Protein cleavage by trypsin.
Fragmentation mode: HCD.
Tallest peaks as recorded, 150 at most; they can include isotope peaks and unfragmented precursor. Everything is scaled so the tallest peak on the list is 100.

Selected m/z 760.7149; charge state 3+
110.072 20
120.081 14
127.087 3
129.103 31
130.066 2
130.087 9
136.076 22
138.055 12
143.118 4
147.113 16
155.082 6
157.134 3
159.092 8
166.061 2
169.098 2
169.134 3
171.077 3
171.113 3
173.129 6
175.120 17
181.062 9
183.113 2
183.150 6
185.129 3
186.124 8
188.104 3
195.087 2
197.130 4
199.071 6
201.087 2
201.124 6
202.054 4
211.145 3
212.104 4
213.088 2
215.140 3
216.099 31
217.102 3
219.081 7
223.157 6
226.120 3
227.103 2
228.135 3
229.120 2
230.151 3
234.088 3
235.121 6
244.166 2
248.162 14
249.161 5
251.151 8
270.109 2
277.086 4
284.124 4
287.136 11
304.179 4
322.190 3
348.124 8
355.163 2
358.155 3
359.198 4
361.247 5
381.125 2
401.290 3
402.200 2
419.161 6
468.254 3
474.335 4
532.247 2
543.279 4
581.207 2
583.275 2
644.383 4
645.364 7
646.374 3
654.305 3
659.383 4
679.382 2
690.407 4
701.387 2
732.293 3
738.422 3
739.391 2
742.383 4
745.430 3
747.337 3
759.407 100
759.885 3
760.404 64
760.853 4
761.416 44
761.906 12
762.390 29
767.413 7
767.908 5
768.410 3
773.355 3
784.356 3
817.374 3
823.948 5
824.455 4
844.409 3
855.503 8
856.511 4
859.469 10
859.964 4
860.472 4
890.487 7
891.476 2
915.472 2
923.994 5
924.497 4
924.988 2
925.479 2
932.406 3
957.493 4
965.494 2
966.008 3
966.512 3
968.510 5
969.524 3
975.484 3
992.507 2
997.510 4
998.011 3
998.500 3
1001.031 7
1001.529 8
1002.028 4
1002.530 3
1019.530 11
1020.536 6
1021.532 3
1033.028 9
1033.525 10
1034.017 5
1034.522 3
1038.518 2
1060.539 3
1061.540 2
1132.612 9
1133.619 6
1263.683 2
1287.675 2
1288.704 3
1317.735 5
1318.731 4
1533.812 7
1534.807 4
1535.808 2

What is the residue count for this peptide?
Its length is 21 residues.

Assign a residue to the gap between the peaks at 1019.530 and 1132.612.
The observed gap, 113.082, agrees with the residue mass of leucine or isoleucine (L/I), 113.084.

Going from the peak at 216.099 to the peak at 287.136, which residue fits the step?
A residue mass of 71.037, that of alanine (A), matches the observed gap of 71.037.

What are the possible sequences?
SQAM[Oxidation]EAISEGKLEEASELLTK
Posterior probability: 99%

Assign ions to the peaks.
129.103 y1-H2O, 130.087 y1-NH3, 147.113 y1, 188.104 a2, 199.071 b2-NH3, 216.099 b2, 217.102 b2+i, 230.151 y2-H2O, 248.162 y2, 270.109 b3-NH3, 287.136 b3, 348.124 internal-AM[Oxidation]E, 361.247 y3, 402.200 internal-SEGK, 419.161 internal-AM[Oxidation]EA, 474.335 y4, 690.407 y6, 747.337 b7, 767.413 y14^2, 767.908 y14^2+i, 768.410 y14^2+2i, 823.948 y15^2, 824.455 y15^2+i, 859.469 y16^2, 859.964 y16^2+i, 860.472 y16^2+2i, 890.487 y8, 915.472 y17-NH3^2, 923.994 y17^2, 924.497 y17^2+i, 997.510 y18^2, 998.011 y18^2+i, 1001.031 y19-CH4SO^2, 1001.529 y19-CH4SO^2+i, 1002.028 y19-CH4SO^2+2i, 1002.530 y19-CH4SO^2+3i, 1019.530 y9, 1020.536 y9+i, 1033.028 y19^2, 1033.525 y19^2+i, 1132.612 y10, 1133.619 y10+i, 1317.735 y12, 1318.731 y12+i, 1533.812 y14, 1534.807 y14+i, 1535.808 y14+2i
Probably co-isolated: APISQQLPGESDQDYADFSSK (3+), giving 169.098 b2, 583.275 y5, 738.422 b7, 817.374 y7, 932.406 y8, 1021.532 b10